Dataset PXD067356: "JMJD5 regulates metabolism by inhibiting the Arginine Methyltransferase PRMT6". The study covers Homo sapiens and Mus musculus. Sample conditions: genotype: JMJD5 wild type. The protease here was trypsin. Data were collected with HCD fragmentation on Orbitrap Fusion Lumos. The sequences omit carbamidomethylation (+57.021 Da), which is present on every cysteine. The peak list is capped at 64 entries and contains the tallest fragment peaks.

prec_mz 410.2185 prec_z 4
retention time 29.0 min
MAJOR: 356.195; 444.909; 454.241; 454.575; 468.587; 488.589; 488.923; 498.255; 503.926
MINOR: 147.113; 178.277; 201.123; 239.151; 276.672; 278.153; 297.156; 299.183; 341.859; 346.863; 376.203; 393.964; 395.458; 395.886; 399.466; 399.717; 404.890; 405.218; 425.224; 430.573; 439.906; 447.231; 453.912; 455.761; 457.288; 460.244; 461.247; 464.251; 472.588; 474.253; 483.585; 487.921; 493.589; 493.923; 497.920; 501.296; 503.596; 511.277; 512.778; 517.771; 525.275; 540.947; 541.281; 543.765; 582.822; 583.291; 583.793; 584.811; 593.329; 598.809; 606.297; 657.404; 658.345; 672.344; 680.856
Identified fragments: y1 147.113, b4²⁺ 276.672, y2 278.153, b2 299.183, b8³⁺ 356.195, b9³⁺ 405.218, y3 425.224, y10³⁺ 447.231, b10³⁺ 454.241, b10³⁺ iso1 454.575, b11³⁺ 497.920, b11³⁺ iso1 498.255, b8-NH3²⁺ 525.275, y8²⁺ 543.765, b9-NH3²⁺ 598.809, b10-NH3²⁺ 672.344, b10²⁺ 680.856
Proposed sequence: [Carbamyl]-VRPRPTCRFFMK
Confidence: 70%
Other possibilities: anything else - 30%
Neutral mass: 1636.845 Da